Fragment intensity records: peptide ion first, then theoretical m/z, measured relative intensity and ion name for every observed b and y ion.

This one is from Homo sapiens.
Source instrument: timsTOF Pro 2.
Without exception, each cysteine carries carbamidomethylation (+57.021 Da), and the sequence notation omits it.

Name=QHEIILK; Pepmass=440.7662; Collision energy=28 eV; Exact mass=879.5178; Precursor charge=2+
| m/z | Intensität | Zuordnung |
| :-: | :-: | :-: |
| 260.197 | 34 | y2 |
| 266.125 | 54 | b2 |
| 373.281 | 43 | y3 |
| 395.167 | 69 | b3 |
| 486.365 | 32 | y4 |
| 508.251 | 47 | b4 |
| 615.408 | 100 | y5 |
| 621.336 | 55 | b5 |
| 734.420 | 54 | b6 |
| 752.466 | 35 | y6 |

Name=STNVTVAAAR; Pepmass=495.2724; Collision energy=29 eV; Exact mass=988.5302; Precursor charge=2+
| m/z | Intensität | Zuordnung |
| :-: | :-: | :-: |
| 317.193 | 22 | y3 |
| 388.230 | 70 | y4 |
| 402.198 | 55 | b4 |
| 487.299 | 44 | y5 |
| 588.346 | 100 | y6 |
| 602.314 | 40 | b6 |
| 687.415 | 37 | y7 |
| 801.458 | 38 | y8 |
| 815.426 | 66 | b9 |
| 902.505 | 33 | y9 |

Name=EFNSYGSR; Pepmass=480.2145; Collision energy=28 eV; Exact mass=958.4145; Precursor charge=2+
| m/z | Intensität | Zuordnung |
| :-: | :-: | :-: |
| 262.151 | 13 | y2 |
| 277.118 | 13 | b2 |
| 319.172 | 26 | y3 |
| 391.161 | 14 | b3 |
| 478.193 | 19 | b4 |
| 482.236 | 62 | y4 |
| 569.268 | 49 | y5 |
| 683.311 | 100 | y6 |
| 830.379 | 12 | y7 |

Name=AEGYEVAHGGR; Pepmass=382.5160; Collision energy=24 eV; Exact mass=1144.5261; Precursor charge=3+
| m/z | Intensität | Zuordnung |
| :-: | :-: | :-: |
| 289.162 | 92 | y3 |
| 298.667 | 72 | y6^2 |
| 363.188 | 38 | y7^2 |
| 426.221 | 55 | y4 |
| 473.230 | 54 | y9^2 |
| 497.258 | 40 | y5 |
| 537.752 | 41 | y10^2 |
| 550.214 | 53 | b5 |
| 596.326 | 34 | y6 |
| 725.369 | 100 | y7 |

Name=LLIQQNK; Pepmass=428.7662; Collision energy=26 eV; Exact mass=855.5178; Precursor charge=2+
| m/z | Intensität | Zuordnung |
| :-: | :-: | :-: |
| 227.175 | 9 | b2 |
| 261.156 | 8 | y2 |
| 340.259 | 6 | b3 |
| 389.214 | 14 | y3 |
| 517.273 | 16 | y4 |
| 596.377 | 7 | b5 |
| 630.357 | 100 | y5 |
| 710.420 | 5 | b6 |
| 743.441 | 30 | y6 |

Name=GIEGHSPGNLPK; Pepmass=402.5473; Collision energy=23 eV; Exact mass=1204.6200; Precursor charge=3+
| m/z | Intensität | Zuordnung |
| :-: | :-: | :-: |
| 244.166 | 26 | y2 |
| 300.155 | 26 | b3 |
| 425.233 | 38 | y8^2 |
| 453.743 | 64 | y9^2 |
| 471.293 | 11 | y4 |
| 518.265 | 100 | y10^2 |
| 528.314 | 30 | y5 |
| 574.807 | 28 | y11^2 |
| 581.268 | 16 | b6 |
| 625.367 | 52 | y6 |
| 678.321 | 23 | b7 |
| 712.399 | 33 | y7 |
| 849.385 | 23 | b9 |

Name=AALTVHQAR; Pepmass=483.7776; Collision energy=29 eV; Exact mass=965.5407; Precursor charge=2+
| m/z | Intensität | Zuordnung |
| :-: | :-: | :-: |
| 246.156 | 29 | y2 |
| 256.166 | 20 | b3 |
| 357.213 | 22 | b4 |
| 374.215 | 21 | y3 |
| 456.282 | 15 | b5 |
| 511.274 | 93 | y4 |
| 593.341 | 29 | b6 |
| 610.342 | 80 | y5 |
| 711.390 | 100 | y6 |
| 721.399 | 15 | b7 |
| 792.436 | 17 | b8 |
| 824.474 | 50 | y7 |
| 895.511 | 28 | y8 |

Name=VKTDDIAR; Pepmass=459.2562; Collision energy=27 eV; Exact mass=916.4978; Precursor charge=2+
| m/z | Intensität | Zuordnung |
| :-: | :-: | :-: |
| 228.171 | 20 | b2 |
| 329.218 | 33 | b3 |
| 359.240 | 27 | y3 |
| 474.267 | 28 | y4 |
| 559.272 | 13 | b5 |
| 589.294 | 47 | y5 |
| 672.356 | 19 | b6 |
| 690.342 | 100 | y6 |
| 743.393 | 17 | b7 |
| 818.437 | 23 | y7 |

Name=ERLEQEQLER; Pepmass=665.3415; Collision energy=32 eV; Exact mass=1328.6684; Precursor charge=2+
| m/z | Intensität | Zuordnung |
| :-: | :-: | :-: |
| 528.278 | 20 | b4 |
| 545.304 | 42 | y4 |
| 656.336 | 60 | b5 |
| 785.379 | 35 | b6 |
| 802.405 | 47 | y6 |
| 913.437 | 100 | b7 |
| 931.448 | 75 | y7 |
| 1155.564 | 8 | b9 |

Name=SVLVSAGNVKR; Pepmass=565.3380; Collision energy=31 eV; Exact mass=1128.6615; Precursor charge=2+
| m/z | Intensität | Zuordnung |
| :-: | :-: | :-: |
| 300.192 | 39 | b3 |
| 399.260 | 12 | b4 |
| 402.282 | 8 | y3 |
| 486.292 | 4 | b5 |
| 516.325 | 9 | y4 |
| 557.329 | 9 | b6 |
| 573.347 | 22 | y5 |
| 614.351 | 12 | b7 |
| 644.384 | 65 | y6 |
| 728.394 | 14 | b8 |
| 731.416 | 100 | y7 |
| 827.462 | 4 | b9 |
| 830.484 | 36 | y8 |
| 943.568 | 25 | y9 |
| 955.557 | 7 | b10 |

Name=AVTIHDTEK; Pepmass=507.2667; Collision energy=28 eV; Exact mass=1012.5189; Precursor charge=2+
| m/z | Intensität | Zuordnung |
| :-: | :-: | :-: |
| 272.160 | 18 | b3 |
| 377.203 | 9 | y3 |
| 385.245 | 11 | b4 |
| 492.230 | 35 | y4 |
| 522.303 | 13 | b5 |
| 629.289 | 53 | y5 |
| 637.330 | 19 | b6 |
| 738.378 | 7 | b7 |
| 742.373 | 49 | y6 |
| 843.421 | 100 | y7 |
| 867.421 | 8 | b8 |
| 942.489 | 12 | y8 |